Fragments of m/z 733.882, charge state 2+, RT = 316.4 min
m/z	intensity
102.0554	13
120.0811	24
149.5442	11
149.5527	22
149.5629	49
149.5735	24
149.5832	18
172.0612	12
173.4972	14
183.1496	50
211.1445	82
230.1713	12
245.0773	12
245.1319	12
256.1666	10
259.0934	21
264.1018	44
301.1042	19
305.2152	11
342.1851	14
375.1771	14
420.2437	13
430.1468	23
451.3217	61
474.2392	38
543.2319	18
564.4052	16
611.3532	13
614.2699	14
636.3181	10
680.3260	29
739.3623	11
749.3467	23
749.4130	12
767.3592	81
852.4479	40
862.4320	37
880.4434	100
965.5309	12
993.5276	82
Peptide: (+304.21)-DMESLLPLMN
Certainty: 0.99
Molecular formula: C57[13C]7H108N12[15N]2O20S2
Theoretical neutral mass: 1465.7481 Da
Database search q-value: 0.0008
From protein: PAT complex subunit CCDC47 (Ccdc47, Q9D024)
Neutral mass: 1465.749 Da
Residues whose order the peaks leave open: M2-E3, P7-L8, M9-N10
Peak identities: 880.4434 is b5; 993.5276 is b6; 767.3592 is b4; 264.1018 is y2; 852.4479 is a5; 474.2392 is y4; 862.4320 is b5-H2O; 680.3260 is b3; 749.3467 is b4-H2O; 342.1851 is int PLM; 102.0554 is imm(E); 420.2437 is b1; 965.5309 is a6; 305.2152 is tag ion; 739.3623 is a4

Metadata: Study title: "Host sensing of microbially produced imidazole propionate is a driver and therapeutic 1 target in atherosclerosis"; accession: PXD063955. The material is from Mus musculus. Proteins were subjected to digestion with trypsin. Recorded with HCD fragmentation (instrument: Orbitrap Fusion).